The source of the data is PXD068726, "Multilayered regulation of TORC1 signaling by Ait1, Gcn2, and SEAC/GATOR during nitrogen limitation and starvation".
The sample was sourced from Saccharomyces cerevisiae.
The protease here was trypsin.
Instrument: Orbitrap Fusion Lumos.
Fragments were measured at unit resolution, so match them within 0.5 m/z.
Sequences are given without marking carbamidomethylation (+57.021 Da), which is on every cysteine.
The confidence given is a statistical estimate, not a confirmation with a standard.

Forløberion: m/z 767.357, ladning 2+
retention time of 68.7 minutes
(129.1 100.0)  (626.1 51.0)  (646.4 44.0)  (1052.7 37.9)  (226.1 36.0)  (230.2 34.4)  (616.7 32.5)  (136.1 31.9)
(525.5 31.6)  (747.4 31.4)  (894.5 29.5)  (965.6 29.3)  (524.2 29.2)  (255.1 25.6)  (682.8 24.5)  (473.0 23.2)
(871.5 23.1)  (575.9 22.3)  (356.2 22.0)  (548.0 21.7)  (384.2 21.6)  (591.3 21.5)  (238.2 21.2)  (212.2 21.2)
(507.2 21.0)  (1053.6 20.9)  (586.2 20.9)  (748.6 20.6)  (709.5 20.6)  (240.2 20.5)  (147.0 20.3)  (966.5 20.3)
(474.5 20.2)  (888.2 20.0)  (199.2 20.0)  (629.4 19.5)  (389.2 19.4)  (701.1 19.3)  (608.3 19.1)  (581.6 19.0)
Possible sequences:
  ANS[Phospho]ESAFTGSLNKK	high, 98%
Mods: phosphorylation on S3
Elemental formula: C61H101N18O26P
Calculated mass: 1532.6872 Da
Organism: Saccharomyces cerevisiae
Order not shown by the fragments: A1-S3, G9-L11, N12-K13
Annotated peaks: 129.1 (y1-H2O) | 147.0 (y1) | 255.1 (b3-H3PO4) | 384.2 (b4-H3PO4) | 389.2 (y3) | 591.3 (y11++) | 626.1 (y12-H3PO4++) | 629.4 (y6-NH3) | 646.4 (y6) | 682.8 (y13-H3PO4++) | 747.4 (y7) | 888.2 (b8) | 894.5 (y8) | 965.6 (y9) | 966.5 (y9 13C) | 1052.7 (y10) | 1053.6 (y10 13C)